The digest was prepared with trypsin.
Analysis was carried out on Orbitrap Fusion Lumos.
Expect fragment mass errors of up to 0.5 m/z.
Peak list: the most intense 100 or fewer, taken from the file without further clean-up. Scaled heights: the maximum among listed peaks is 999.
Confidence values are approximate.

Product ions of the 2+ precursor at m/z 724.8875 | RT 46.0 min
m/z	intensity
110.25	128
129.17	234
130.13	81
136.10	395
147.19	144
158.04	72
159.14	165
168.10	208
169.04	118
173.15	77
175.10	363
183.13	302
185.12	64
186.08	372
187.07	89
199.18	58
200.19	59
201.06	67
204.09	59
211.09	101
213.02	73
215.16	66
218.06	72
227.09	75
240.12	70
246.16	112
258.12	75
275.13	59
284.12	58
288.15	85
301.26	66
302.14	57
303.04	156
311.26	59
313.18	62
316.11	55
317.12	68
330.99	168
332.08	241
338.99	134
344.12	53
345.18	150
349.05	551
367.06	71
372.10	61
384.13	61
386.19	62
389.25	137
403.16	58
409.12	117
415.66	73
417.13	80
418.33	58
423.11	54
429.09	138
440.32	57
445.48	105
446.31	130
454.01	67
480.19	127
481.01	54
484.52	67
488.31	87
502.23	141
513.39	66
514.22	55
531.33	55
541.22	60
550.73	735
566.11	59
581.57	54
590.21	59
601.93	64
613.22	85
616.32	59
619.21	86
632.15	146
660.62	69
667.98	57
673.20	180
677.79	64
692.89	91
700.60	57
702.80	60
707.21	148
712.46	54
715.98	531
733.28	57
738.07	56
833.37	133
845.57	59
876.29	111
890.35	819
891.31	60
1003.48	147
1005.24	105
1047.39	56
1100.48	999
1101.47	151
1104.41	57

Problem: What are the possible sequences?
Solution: QGYPIGC[Carbamidomethyl]K[Carbamidomethyl]VTLR, 0.90

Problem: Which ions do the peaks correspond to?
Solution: 136.10 -> immonium Y, 168.10 -> b2-H2O, 175.10 -> y1, 186.08 -> b2, 288.15 -> y2, 330.99 -> b3-H2O, 332.08 -> b3-NH3, 349.05 -> b3, 372.10 -> y3-NH3, 389.25 -> y3, 417.13 -> y6^2, 429.09 -> b4-NH3, 446.31 -> b4, 488.31 -> y4, 502.23 -> y8^2, 541.22 -> b5-H2O, 550.73 -> y9^2, 616.32 -> b6, 673.20 -> y5, 715.98 -> p-H2O^2, 833.37 -> y6, 890.35 -> y7, 891.31 -> y7+i, 1003.48 -> y8, 1100.48 -> y9, 1101.47 -> y9+i